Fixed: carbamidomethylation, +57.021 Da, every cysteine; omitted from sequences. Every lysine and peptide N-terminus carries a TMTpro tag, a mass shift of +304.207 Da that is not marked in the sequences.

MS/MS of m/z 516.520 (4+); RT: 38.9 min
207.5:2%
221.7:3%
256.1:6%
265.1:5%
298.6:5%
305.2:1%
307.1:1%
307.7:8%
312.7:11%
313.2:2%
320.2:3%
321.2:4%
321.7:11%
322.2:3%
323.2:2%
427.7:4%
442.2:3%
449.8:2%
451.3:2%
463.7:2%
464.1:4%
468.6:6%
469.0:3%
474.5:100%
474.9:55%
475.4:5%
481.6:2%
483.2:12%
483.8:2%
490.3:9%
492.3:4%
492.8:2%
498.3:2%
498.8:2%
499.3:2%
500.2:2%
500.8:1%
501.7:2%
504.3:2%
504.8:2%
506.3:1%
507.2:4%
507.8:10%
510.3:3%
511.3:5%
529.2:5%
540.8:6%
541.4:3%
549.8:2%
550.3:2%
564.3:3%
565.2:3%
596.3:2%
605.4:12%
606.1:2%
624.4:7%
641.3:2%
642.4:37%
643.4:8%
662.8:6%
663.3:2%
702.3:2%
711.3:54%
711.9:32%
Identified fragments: 483.2 (y10++), 605.4 (y12++ +ED), 711.3 (y14++ +PD), 442.2 (b1 +H), 529.2 (b2 +S), 642.4 (b3 +L), 321.7 (b3++), 312.7 (b3-H2O++), 474.5 (y14+++ or y10-H2O++), 643.4 (b3 M+1)
Rank 1: HSLPDEDGTGAPGPRPR, 0.90
Mods: only the fixed ones
Formula: C81[13C]7H140N26[15N]2O29
Monoisotopic mass: 2062.0517 Da
Intensity explained: 50%
Taxon: Streptomyces formicae
Precursor neutral mass: 2062.051 Da

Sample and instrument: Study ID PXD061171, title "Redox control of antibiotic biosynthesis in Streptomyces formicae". The biological material was derived from Streptomyces formicae. Experimental condition: material: whole-cell biomass; medium: SFM agar; time: 5 days growth. Enzyme used for proteolysis: trypsin. For these measurements the instrument was Orbitrap Eclipse and fragmentation was done by CID. MS2 resolution: low (0.5 m/z tolerance).